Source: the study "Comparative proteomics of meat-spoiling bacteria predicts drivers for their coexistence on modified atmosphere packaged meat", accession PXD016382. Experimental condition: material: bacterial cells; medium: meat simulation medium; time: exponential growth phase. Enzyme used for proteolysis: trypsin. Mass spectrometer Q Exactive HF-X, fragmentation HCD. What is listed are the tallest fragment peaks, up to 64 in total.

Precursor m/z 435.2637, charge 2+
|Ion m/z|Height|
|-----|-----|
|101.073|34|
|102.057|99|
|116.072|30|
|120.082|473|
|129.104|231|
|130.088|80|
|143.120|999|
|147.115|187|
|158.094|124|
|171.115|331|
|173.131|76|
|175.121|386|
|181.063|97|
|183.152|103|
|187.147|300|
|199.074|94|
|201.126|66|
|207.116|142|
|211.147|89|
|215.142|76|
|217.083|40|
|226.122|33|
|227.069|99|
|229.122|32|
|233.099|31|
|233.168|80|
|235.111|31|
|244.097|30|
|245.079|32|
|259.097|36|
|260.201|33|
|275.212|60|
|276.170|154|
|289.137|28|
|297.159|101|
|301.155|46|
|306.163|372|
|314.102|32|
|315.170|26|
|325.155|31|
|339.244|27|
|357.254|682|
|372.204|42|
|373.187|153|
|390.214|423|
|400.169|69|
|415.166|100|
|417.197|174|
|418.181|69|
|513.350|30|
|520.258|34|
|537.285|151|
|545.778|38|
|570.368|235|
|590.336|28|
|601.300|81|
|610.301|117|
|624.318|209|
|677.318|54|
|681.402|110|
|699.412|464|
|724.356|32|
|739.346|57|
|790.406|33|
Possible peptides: {"AVEGGVPIK": 0.99}
Calculated monoisotopic mass: 868.5018 Da; Matched intensity: 40%; Backbone bonds with an ion: 6 of 8; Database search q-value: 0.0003; Neutral mass: 868.513 Da
Annotation: 102.057: imm E, 129.104: y1-H2O, 130.088: y1-NH3, 143.120: a2, 147.115: y1, 171.115: b2, 244.097: int. EGG, 260.201: y2, 339.244: y3-H2O, 357.254: y3, 513.350: y5, 570.368: y6, 681.402: y7-H2O, 699.412: y7